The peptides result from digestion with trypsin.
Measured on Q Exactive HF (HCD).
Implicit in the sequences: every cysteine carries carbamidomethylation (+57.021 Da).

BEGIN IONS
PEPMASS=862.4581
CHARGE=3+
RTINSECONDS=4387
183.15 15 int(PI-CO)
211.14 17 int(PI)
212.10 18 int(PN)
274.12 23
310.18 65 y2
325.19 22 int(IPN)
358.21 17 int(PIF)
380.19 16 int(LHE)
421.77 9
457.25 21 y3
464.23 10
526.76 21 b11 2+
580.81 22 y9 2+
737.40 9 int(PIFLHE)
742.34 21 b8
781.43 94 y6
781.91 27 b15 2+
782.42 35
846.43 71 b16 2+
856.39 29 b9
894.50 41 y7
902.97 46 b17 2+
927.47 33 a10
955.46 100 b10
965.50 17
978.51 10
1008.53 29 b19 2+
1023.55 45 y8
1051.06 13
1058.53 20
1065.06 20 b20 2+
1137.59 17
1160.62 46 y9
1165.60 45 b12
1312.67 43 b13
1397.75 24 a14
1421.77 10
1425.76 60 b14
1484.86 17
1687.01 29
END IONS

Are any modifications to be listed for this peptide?
Modifications to report: none.

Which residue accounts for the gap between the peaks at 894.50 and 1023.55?
Between the peaks lies a gap of 129.05, matching glutamate (E), for which the residue mass is 129.04.

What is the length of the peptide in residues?
23 residues long.

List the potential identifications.
AVADGRGDNVPIFLHEIPNLFYK
Confidence: high
Other possibilities: none

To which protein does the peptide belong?
GM14349p (anon-WO0153538.36, Q9VAC1), residues 128 to 150.

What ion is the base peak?
m/z 955.46 = b10; the first 10 residues (AVADGRGDNV), charge 1+.

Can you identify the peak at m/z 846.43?
The peak at m/z 846.43 belongs to b16 2+, i.e. the first 16 residues (AVADGRGDNVPIFLHE), charge 2+.

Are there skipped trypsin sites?
1, on the C-terminal side of R6.